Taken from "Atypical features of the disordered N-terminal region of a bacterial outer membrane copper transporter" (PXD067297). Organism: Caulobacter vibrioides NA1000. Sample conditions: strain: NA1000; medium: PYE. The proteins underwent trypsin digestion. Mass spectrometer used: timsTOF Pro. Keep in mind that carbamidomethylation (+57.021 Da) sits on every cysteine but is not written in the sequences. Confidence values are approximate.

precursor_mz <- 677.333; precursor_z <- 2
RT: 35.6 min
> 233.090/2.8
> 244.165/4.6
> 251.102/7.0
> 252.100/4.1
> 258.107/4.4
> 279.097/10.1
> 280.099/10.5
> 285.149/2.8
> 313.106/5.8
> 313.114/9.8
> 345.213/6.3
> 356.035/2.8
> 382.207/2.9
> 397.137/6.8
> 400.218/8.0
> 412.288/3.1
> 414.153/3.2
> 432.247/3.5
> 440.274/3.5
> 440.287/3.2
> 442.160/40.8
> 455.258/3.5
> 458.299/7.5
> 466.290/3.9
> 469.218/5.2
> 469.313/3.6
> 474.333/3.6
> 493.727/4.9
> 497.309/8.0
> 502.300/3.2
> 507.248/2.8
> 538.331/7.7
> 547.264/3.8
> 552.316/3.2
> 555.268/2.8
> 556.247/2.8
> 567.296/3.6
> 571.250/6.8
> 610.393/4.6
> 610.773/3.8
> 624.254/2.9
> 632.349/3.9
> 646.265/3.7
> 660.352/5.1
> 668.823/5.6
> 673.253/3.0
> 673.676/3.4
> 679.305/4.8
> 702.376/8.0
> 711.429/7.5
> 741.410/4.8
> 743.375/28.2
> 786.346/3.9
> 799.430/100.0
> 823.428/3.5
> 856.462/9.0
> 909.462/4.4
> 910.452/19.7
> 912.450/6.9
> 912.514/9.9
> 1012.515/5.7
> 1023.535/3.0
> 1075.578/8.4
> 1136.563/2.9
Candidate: DYYIPAEEVVR - 0.99
Modified residues: none
Elemental formula: C62H92N14O20
Theoretical neutral mass: 1352.6612 Da
Source protein: Quinol cytochrome oxidase polypeptide I (qoxB, A0A0H3C8Y3)
Location: 642-652
Taxon: Caulobacter vibrioides
Precursor neutral mass: 1352.651 Da
Residues the ladder does not order: D1-Y2, A6-E7, E8-R11
Peaks accounted for: y4 at 502.300; y6 at 702.376; y7 at 799.430; y7²⁺ at 400.218; y8 at 912.514; y9 at 1075.578; b2 at 279.097; b3 at 442.160; a2 at 251.102; precursor-NH3²⁺ at 668.823